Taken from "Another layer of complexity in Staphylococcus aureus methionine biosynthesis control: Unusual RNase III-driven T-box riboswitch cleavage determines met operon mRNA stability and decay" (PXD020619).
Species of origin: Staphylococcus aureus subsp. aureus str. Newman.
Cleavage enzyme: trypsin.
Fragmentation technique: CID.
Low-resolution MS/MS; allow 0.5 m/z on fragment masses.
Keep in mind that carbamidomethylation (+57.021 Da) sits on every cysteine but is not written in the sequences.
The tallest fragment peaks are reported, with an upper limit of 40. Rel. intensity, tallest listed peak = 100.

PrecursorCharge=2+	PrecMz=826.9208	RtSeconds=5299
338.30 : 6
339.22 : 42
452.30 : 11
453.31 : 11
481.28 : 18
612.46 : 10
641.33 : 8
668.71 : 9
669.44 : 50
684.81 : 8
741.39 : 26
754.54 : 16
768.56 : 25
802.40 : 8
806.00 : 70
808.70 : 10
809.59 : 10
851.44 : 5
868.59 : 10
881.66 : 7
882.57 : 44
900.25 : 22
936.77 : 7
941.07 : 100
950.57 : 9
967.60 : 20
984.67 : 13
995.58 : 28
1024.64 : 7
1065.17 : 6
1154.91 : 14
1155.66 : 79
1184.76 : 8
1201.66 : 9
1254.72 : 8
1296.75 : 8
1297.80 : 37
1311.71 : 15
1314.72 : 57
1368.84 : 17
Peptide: GNLGGVCLNVGCIPSK[Label:13C(6)15N(2)] - very strong
Modifications: a heavy SILAC label on K16; Molecular formula: C62[13C]6H117N19[15N]2O22S2; Precursor error: +0.3 ppm; Intensity explained: 61%; Precursor neutral mass: 1651.827 Da; Residues whose order the peaks leave open: G1-N2, P14-K16
Peak labels: 339.22 y3 | 452.30 y4 | 481.28 b6-NH3 | 612.46 y5 | 641.33 b7-NH3 | 669.44 y6 | 684.81 y13++ | 741.39 y14++ | 754.54 b8-NH3 | 768.56 y7 | 882.57 y8 | 967.60 b10-NH3 | 984.67 b10 | 995.58 y9 | 1024.64 b11-NH3 | 1155.66 y10 | 1184.76 b12-NH3 | 1201.66 b12 | 1254.72 y11 | 1296.75 b13-H2O | 1311.71 y12 | 1314.72 b13 | 1368.84 y13